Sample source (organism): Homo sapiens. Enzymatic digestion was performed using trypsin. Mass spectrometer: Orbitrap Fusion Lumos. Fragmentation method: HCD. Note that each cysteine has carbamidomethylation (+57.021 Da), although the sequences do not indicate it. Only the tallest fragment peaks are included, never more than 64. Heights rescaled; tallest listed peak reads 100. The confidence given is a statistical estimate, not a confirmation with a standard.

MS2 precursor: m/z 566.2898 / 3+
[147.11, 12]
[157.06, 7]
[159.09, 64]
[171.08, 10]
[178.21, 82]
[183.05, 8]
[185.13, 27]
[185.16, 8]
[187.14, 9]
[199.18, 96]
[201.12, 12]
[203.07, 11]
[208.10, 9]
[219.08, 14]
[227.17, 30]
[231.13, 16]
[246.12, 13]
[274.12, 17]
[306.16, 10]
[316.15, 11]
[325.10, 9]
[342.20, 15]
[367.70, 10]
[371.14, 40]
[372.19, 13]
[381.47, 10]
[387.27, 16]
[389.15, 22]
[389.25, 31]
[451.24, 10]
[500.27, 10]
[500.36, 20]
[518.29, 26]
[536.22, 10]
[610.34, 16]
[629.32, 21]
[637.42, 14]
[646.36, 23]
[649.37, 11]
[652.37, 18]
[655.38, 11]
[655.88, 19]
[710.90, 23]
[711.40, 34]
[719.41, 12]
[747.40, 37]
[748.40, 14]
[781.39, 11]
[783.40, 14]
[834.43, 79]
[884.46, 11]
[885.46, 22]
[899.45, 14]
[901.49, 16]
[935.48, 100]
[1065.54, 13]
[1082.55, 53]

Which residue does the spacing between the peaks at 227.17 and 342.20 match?
Between the peaks lies a gap of 115.03, matching aspartate (D), for which the residue mass is 115.03.

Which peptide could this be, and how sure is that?
LLDSWFTSTQEK[GG]K (good, 95%)

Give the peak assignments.
| m/z | ion |
|---|---|
| 147.11 | y1 |
| 159.09 | imm. W |
| 199.18 | a2 |
| 203.07 | int DS |
| 227.17 | b2 |
| 246.12 | int SW-CO |
| 274.12 | int SW |
| 316.15 | int LDS |
| 342.20 | b3 |
| 371.14 | int DSW-H2O |
| 372.19 | int EK[GG] |
| 389.15 | int DSW |
| 389.25 | y2 |
| 518.29 | y3 |
| 536.22 | int DSWF |
| 629.32 | y4-NH3 |
| 646.36 | y4 |
| 747.40 | y5 |
| 834.43 | y6 |
| 935.48 | y7 |
| 1065.54 | y8-NH3 |
| 1082.55 | y8 |

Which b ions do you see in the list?
b2 and b3.